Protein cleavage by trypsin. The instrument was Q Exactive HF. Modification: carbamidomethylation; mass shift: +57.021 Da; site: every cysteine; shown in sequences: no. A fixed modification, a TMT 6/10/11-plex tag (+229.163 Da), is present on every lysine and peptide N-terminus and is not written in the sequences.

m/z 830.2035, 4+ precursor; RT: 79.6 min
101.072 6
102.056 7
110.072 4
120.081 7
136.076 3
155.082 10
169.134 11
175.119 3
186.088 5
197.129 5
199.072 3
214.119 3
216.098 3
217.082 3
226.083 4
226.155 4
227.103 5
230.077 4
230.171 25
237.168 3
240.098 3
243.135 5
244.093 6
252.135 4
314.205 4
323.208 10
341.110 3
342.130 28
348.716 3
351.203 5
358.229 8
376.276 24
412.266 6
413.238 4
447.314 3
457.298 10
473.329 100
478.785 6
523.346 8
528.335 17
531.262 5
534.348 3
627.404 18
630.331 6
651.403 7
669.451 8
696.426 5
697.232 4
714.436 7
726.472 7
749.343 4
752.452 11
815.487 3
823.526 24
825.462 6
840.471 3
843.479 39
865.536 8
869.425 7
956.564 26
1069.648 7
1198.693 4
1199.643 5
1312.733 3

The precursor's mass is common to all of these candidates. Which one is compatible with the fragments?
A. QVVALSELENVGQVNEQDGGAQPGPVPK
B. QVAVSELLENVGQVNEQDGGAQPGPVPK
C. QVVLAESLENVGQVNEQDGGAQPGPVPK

B; QVAVSELLENVGQVNEQDGGAQPGPVPK. Matched b and y ions: 14 for A, 17 for B and 13 for C.

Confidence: 99%
Labelled peaks:
101.072,Imm-Q
102.056,Imm-E
155.082,internal-PG
169.134,internal-PV-CO
186.088,internal-GQ
197.129,internal-PV
199.072,internal-SE-H2O
214.119,internal-NV
216.098,internal-EN-CO
217.082,internal-SE
226.083,internal-EN-H2O
230.077,internal-DGG
230.171,intact tag
237.168,y2^2
243.135,internal-EL
244.093,internal-EN
252.135,internal-PGP
351.203,internal-PGPV
358.229,b1
376.276,y1
412.266,y6^2
457.298,b2
473.329,y2
528.335,b3
627.404,b4
669.451,y4
696.426,b5-H2O
714.436,b5
726.472,y5
815.487,a6
823.526,y6
825.462,b6-H2O
843.479,b6
956.564,b7
1069.648,b8
1198.693,b9
1312.733,b10
Likely co-fragmented peptide: GEDVPLTEQTVSQVLQSAK, charge 3, m/z 829.80; its peaks: y2 447.314, b3 531.262, y3 534.348, b4 630.331, b6 840.471